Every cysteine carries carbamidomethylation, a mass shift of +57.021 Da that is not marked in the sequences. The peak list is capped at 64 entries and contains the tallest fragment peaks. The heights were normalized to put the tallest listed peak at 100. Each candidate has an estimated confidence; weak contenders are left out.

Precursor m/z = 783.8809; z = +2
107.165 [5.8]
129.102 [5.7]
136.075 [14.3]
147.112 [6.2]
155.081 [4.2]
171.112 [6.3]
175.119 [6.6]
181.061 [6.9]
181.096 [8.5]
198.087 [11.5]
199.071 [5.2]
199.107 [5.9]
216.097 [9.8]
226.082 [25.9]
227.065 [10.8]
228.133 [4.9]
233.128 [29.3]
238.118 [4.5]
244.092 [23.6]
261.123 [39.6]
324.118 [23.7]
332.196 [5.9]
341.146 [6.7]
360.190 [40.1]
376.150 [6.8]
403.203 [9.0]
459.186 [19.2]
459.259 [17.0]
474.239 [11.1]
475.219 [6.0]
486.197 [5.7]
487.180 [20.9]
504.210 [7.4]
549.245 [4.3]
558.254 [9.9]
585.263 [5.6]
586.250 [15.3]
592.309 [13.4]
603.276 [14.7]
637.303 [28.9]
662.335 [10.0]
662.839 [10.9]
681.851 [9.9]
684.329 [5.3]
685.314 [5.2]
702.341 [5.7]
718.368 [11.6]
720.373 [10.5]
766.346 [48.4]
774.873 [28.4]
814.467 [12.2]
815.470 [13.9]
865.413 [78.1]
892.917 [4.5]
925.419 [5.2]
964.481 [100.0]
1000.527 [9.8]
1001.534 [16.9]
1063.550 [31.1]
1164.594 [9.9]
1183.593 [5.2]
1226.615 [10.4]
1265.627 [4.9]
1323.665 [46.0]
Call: QDPYVVVEYANNR
ID confidence: 0.99
Modified residues: none
Molecular formula: C69H103N19O23
Calculated mass: 1565.7474 Da
Precursor error: -0.1 ppm
Intensity explained: 76%
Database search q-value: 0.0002
Measured neutral mass: 1565.747 Da
Fragment ions:
ion	m/z
Imm-Y	136.075
y1	175.119
a2	216.097
b2-18	226.082
b2-17	227.065
internal-PY-28	233.128
b2	244.092
internal-PY	261.123
b3-17	324.118
b3	341.146
internal-PYV	360.190
internal-DPY	376.150
y3	403.203
internal-PYVV	459.259
y4	474.239
internal-DPYV	475.219
b4-18	486.197
b4-17	487.180
b4	504.210
b5-18	585.263
b5-17	586.250
b5	603.276
y5	637.303
y11^2	662.335
y11^2 isotope	662.839
b6-18	684.329
b6-17	685.314
b6	702.341
y6	766.346
prec-18^2	774.873
y7	865.413
y8	964.481
y9	1063.550
y10	1226.615
y11	1323.665

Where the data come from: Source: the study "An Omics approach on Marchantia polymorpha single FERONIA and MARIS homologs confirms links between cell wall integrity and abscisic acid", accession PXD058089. The sample is from Marchantia polymorpha. Sample conditions: run type: fraction series; material: thallus with rhizoids; pooled conditions: Tak-1, Tak-2, Mpfer-1, Mpmri-1; extract: strong cation exchange fractionation; fraction: SCX fraction 5. Protease: trypsin. Mass spectrometer: Q Exactive Plus. Fragmentation method: HCD.